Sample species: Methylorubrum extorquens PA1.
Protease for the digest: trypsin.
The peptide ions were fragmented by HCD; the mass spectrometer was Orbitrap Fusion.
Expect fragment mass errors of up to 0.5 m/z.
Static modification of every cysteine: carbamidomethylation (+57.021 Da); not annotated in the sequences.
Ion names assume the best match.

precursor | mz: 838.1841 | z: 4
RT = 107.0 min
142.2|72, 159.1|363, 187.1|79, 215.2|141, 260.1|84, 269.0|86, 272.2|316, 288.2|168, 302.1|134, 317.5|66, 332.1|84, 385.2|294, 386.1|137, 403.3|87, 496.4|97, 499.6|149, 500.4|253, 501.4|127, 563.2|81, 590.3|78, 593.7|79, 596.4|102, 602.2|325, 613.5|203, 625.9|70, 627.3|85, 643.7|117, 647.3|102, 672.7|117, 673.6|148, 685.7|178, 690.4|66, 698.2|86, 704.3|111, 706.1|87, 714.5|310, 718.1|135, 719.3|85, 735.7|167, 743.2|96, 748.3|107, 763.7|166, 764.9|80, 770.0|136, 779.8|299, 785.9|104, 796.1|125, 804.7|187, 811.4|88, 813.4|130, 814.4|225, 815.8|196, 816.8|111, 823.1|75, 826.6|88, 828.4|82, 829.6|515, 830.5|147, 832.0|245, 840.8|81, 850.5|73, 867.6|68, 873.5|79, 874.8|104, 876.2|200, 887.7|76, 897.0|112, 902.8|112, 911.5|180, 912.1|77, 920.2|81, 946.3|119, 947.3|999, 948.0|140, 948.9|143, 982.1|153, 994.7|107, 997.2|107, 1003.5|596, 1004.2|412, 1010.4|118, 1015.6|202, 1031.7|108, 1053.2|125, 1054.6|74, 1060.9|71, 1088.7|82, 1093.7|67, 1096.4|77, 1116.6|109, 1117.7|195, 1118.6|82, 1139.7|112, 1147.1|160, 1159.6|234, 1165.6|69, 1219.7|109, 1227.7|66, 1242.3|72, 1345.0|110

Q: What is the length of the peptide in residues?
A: It has 30 residues.

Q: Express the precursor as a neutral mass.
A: Subtract 1.00728 from the m/z and multiply the result by 4: 3348.707 Da.

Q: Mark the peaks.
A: 272.2 y2 +PR; 500.4 y4 +DL; 613.5 y5 +L; 714.5 y6 +T; 829.6 y7 +D; 1015.6 y8 +W; 1116.6 y9 +T; 215.2 b2 +IT; 496.4 b5 +PSP; 1139.7 b10; 876.2 b16(2+); 911.5 b17(2+) +A; 947.3 b18(2+) +A; 1003.5 b19(2+) +L; 1053.2 b20(2+) +V; 1117.7 b21(2+) +E; 1227.7 y10-H2O; 994.7 b19-H2O(2+); 159.1 imm(W); 830.5 y7 isotope

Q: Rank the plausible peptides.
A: {"ITPSPFHDDERIGALTAALVETWDTLDLPR": "near certain"}